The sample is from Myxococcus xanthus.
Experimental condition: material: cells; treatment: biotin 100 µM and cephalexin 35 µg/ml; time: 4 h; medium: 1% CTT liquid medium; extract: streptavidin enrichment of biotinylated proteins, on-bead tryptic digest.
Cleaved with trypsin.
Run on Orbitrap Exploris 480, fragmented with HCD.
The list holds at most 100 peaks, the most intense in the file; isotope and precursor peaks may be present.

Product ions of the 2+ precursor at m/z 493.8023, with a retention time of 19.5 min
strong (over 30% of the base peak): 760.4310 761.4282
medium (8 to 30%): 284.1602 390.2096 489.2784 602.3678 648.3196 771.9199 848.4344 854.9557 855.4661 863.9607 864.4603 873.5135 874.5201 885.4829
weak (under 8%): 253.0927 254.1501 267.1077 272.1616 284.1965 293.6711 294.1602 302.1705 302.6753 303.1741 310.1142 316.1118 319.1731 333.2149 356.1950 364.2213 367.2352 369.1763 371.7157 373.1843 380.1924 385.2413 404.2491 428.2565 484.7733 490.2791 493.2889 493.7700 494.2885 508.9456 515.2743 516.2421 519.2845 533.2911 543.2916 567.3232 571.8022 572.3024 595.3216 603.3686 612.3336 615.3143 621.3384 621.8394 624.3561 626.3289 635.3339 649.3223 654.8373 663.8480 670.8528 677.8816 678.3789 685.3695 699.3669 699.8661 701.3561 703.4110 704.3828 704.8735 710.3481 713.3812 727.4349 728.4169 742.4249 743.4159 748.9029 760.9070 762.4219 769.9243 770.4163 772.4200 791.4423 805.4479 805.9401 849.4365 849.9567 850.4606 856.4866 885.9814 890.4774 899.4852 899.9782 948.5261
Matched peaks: 319.1731 = y3, 390.2096 = y4, 489.2784 = y5, 602.3678 = y6, 703.4110 = y7, 760.4310 = y8, 873.5135 = y9, 284.1965 = b3, 385.2413 = b4, 373.1843 = y4-NH3, 742.4249 = y8-H2O, 371.7157 = y8-H2O²⁺, 856.4866 = y9-NH3, 428.2565 = y9-H2O²⁺, 367.2352 = b4-H2O, 254.1501 = internal-LGT-H2O, 272.1616 = internal-LGT, 490.2791 = y5 isotope, 603.3686 = y6 isotope, 761.4282 = y8 isotope, 874.5201 = y9 isotope
Candidate: ILGTLVAGSR
Conf.: almost certain
Mods: none
Molecular formula: C43H79N13O13
Share of listed intensity explained: 43%
Backbone bonds with an ion: 7 of 9
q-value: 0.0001
Measured neutral mass: 985.590 Da